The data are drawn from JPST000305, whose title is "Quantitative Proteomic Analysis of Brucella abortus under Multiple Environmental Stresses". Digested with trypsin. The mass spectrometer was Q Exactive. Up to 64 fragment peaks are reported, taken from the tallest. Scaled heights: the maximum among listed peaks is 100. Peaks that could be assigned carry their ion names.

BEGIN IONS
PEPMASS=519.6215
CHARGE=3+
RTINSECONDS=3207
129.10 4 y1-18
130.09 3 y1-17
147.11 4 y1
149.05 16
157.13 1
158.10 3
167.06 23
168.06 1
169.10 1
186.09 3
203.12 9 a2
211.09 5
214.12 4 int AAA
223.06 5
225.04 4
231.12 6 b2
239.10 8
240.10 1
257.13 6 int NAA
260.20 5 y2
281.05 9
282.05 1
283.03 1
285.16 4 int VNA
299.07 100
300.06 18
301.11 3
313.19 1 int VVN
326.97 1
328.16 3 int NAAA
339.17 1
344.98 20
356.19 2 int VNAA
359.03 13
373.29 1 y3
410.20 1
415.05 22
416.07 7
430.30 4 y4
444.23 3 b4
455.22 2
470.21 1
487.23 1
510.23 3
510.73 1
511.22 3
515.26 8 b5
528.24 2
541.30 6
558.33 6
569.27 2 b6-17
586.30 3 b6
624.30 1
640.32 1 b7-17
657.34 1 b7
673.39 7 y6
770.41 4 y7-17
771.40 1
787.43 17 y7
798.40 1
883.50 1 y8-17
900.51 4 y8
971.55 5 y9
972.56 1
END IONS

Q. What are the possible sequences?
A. MVVNAAALNDQGLIK
Probability correct: 0.99

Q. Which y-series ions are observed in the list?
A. y1, y2, y3, y4, y6, y7, y8 and y9.

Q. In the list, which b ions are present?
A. b2, b4, b5, b6 and b7.

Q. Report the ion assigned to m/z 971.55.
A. The ion y9 gives the peak at m/z 971.55; it corresponds to the last 9 residues (ALNDQGLIK), charge 1+.

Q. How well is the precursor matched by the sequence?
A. Error in ppm: +2.2 (calculated m/z 519.6203).